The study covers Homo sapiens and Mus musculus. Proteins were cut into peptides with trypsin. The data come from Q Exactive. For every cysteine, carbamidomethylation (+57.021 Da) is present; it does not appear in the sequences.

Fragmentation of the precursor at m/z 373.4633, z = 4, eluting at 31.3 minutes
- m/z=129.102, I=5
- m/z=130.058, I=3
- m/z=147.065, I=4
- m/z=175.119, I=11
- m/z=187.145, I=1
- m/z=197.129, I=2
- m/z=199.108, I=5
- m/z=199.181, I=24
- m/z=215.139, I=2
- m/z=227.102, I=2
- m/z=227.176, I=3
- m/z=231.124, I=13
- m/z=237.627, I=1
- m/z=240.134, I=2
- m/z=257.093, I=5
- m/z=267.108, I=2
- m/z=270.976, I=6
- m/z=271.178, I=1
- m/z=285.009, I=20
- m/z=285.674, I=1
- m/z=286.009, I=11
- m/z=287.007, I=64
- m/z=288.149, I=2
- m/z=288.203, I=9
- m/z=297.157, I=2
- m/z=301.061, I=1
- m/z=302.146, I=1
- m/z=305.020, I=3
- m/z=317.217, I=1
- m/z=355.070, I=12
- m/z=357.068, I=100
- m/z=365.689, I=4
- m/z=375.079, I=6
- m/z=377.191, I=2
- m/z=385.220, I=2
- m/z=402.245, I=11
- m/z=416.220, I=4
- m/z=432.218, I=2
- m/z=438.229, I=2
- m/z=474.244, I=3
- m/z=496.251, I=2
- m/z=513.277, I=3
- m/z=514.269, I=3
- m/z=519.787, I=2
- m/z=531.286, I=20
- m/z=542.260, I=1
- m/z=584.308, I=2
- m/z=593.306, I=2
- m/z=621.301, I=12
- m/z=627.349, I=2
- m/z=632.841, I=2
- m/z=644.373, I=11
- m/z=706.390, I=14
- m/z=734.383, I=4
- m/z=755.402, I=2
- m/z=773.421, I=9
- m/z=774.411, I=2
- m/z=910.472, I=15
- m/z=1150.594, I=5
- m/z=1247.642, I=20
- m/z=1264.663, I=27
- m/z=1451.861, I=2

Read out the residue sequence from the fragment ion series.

Precursor: m/z 373.4633; charge: 4+; neutral mass: 1489.824 Da.

y-ion ladder, read starting at the C-terminus, from H2O plus a proton (19.018):
y1 175.119: +156.101 = R
y2 288.203: +113.084 = L/I
y3 402.245: +114.042 = N
y4 531.286: +129.041 = E
y5 644.373: +113.087 = L/I
y6 773.421: +129.048 = E
y7 910.472: +137.051 = H
y 1264.663: +354.191 = a gap, left open
Last y ion to whole peptide (MH+): 226.17 = tentatively L/I + L/I

These steps get as far as <226.17><354.191>HELENLR, leaving the gaps open. Any L could be I.

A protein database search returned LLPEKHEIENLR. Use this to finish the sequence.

226.17 Da is LL, whose residues add up to 226.168.
354.191 Da is PEK, whose residues add up to 354.190.
The whole peptide comes to 1489.825 Da, against 1489.824 measured.

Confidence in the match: 99%
Interpreted peaks:
175.119,y1
288.203,y2
402.245,y3
531.286,y4
644.373,y5
773.421,y6
910.472,y7
519.787,y8(2+)
584.308,y9(2+)
1264.663,y10
632.841,y10(2+)
227.176,b2
271.178,y2-NH3
385.220,y3-NH3
513.277,y4-H2O
627.349,y5-NH3
755.402,y6-H2O
1150.594,y9-NH3
1247.642,y10-NH3
199.181,a2
621.301,internal-PEKHE
734.383,internal-PEKHEI